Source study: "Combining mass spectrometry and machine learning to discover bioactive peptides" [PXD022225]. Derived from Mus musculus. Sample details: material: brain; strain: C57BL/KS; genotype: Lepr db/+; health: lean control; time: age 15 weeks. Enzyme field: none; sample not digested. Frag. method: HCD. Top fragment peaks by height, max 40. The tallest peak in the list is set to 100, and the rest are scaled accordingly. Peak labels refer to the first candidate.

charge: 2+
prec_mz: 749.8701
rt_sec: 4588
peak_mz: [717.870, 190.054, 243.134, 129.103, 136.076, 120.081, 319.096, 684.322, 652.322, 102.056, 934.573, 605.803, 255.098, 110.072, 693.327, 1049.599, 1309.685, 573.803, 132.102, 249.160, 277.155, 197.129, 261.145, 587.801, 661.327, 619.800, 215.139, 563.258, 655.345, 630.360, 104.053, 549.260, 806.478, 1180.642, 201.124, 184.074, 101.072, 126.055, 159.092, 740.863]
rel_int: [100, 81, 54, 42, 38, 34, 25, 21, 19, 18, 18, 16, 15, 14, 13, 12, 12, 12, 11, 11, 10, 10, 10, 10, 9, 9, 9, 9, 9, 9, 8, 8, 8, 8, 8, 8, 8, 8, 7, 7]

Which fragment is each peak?
132.102 -> y(1), 261.145 -> y(2), 806.478 -> y(6), 934.573 -> y(7), 1049.599 -> y(8), 1180.642 -> y(9), 1309.685 -> y(10), 655.345 -> y(10)(2+), 190.054 -> b(1), 319.096 -> b(2), 563.258 -> b(8)(2+), 619.800 -> b(9)(2+), 684.322 -> b(10)(2+), 243.134 -> y(2)-18, 255.098 -> b(2)-64, 717.870 -> precursor-64(2+), 740.863 -> precursor-18(2+), 249.160 -> internal IY-28, 277.155 -> internal IY, 102.056 -> E immonium, 104.053 -> M immonium, 136.076 -> Y immonium

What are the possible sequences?
[Acetyl]-M[Oxidation]EMDKRIYLEL
Reliability: near certain
Other contenders: none in contention